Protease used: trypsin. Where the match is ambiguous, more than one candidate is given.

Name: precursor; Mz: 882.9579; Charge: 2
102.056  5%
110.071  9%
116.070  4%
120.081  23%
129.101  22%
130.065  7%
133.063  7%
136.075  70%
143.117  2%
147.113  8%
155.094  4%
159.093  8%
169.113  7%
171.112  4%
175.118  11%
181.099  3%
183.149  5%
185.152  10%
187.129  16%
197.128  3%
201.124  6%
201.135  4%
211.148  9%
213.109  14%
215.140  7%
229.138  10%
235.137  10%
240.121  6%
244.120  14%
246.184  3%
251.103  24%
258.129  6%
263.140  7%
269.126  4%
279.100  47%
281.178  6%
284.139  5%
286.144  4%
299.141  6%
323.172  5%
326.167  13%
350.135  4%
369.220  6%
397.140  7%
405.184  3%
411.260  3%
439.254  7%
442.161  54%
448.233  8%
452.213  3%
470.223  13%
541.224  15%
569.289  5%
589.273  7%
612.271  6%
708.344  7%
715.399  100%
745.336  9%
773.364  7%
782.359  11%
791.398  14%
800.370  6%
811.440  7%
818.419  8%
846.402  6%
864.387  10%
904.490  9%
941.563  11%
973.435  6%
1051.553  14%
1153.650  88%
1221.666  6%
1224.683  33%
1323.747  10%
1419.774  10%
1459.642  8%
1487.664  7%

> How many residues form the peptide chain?
It contains 16 residues.

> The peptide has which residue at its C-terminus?
K = lysine.

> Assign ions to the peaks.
{"147.113": "y1", "246.184": "y2", "448.233": "y4", "715.399": "y7", "941.563": "y9", "1153.650": "y11", "1224.683": "y12", "1323.747": "y13", "279.100": "b2", "442.161": "b3", "541.224": "b4", "612.271": "b5", "129.101": "y1-H2O", "251.103": "a2", "143.117": "VA-CO internal", "171.112": "VA internal", "201.124": "LS internal", "263.140": "YV internal", "439.254": "PDLL internal", "470.223": "PGLSD internal", "569.289": "PGLSDV internal", "136.075": "imm(Y)"}

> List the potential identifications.
DYYVAPDLLPGLSDVK (very high)

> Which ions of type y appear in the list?
y1, y2, y4, y7, y9, y11, y12 and y13.

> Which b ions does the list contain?
b2, b3, b4 and b5.